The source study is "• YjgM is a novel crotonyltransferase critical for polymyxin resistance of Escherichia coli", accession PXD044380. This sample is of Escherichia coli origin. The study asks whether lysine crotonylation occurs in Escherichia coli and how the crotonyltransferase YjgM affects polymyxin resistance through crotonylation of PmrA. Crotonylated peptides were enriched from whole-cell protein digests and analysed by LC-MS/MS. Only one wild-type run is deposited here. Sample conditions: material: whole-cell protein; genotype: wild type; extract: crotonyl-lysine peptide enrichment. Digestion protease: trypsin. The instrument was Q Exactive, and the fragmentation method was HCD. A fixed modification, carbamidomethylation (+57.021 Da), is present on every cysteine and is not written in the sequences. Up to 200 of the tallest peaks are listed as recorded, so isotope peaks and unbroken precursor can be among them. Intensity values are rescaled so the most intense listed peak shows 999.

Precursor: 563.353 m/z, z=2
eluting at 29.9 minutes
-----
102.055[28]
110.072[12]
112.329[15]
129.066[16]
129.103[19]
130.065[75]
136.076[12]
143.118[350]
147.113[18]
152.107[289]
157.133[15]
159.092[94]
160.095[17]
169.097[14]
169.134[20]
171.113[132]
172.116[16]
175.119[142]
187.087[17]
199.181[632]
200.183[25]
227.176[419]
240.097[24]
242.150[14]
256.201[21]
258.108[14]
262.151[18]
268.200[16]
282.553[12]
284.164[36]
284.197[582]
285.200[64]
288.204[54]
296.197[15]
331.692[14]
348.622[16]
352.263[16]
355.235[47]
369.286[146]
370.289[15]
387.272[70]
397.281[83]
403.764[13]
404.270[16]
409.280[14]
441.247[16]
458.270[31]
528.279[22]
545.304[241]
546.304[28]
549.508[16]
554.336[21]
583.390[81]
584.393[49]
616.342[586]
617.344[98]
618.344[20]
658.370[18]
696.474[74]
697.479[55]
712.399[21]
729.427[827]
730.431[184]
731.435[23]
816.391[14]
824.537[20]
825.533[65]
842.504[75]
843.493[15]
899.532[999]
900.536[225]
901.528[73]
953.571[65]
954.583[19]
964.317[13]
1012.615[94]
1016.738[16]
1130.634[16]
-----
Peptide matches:
1. ILGILASK[+68.0262]SR - very strong
Modified residues: crotonylation on K8
Molecular formula: C51H92N14O14
Share of listed intensity explained: 79%
Precursor neutral mass: 1124.691 Da
Order not shown by the fragments: none
Labelled peaks: internal-LG-CO = 143.118 | internal-LG = 171.113 | internal-LG iso1 = 172.116 | y(1) = 175.119 | a(2) = 199.181 | a(2) iso1 = 200.183 | b(2) = 227.176 | a(3) = 256.201 | y(2) = 262.151 | b(3) = 284.197 | b(3) iso1 = 285.200 | internal-GILA = 355.235 | a(4) = 369.286 | a(4) iso1 = 370.289 | b(4) = 397.281 | y(3)-NH3 = 441.247 | y(3) = 458.270 | y(4)-NH3 = 528.279 | y(4) = 545.304 | y(4) iso1 = 546.304 | y(5) = 616.342 | y(5) iso1 = 617.344 | y(5) iso2 = 618.344 | y(6)-NH3 = 712.399 | y(6) = 729.427 | y(6) iso1 = 730.431 | y(6) iso2 = 731.435 | y(7) = 842.504 | y(8) = 899.532 | y(8) iso1 = 900.536 | y(9) = 1012.615